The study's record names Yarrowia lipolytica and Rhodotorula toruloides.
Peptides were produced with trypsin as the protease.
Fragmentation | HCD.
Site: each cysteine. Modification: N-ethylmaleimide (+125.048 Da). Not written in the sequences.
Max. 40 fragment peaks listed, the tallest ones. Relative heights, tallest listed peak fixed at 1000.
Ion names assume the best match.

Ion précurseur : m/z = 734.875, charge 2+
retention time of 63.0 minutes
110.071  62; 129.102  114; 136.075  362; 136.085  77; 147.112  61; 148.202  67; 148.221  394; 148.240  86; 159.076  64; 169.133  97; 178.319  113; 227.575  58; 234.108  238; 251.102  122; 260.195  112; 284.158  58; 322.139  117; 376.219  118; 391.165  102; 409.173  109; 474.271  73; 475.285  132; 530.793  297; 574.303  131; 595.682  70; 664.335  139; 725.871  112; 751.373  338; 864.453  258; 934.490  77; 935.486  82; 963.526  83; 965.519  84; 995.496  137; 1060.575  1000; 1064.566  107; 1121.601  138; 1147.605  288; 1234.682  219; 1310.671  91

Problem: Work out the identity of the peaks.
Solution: y6 = 664.335; y7 +S = 751.373; y8 +L = 864.453; y9 +V = 963.526; y10 +P = 1060.575; y10^2 = 530.793; y11 +S = 1147.605; y11^2 = 574.303; y12 +Y = 1310.671; b2 +SA = 159.076; b3 +Y = 322.139; b4 +S = 409.173; b4-H2O = 391.165; p-H2O^2 = 725.871; int. YS = 251.102; int. SPV = 284.158; imm. Y = 136.075

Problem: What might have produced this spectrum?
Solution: SAYSPVLSFTGSPR
Probability correct: 99%

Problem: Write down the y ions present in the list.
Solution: y6, y7, y8, y9, y10, y11 and y12.

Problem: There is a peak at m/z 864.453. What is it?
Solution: m/z 864.453 is due to y8, that is, the last 8 residues (LSFTGSPR), charge 1+.

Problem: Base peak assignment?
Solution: m/z 1060.575 is identified as y10, representing the last 10 residues (PVLSFTGSPR), charge 1+.